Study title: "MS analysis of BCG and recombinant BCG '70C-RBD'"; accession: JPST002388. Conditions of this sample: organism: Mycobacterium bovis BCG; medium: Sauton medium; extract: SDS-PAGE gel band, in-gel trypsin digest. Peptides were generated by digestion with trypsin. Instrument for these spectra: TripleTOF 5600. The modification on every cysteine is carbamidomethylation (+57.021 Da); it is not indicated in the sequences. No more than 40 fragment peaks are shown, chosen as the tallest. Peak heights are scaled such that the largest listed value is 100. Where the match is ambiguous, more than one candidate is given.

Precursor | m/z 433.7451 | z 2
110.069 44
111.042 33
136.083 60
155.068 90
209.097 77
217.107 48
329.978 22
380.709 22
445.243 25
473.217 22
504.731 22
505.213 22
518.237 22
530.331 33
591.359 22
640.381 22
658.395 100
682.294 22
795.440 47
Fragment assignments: 658.40 = y(5) | 795.44 = y(6) | 110.07 = H immonium | 530.33 = y(4) | 640.38 = y(5)-H2O
Suggested sequence: AHQLELR (95%)
Molecular formula: C37H63N13O11
Monoisotopic mass: 865.4770 Da
Precursor neutral mass: 865.476 Da
Residues the ladder does not order: L4-R7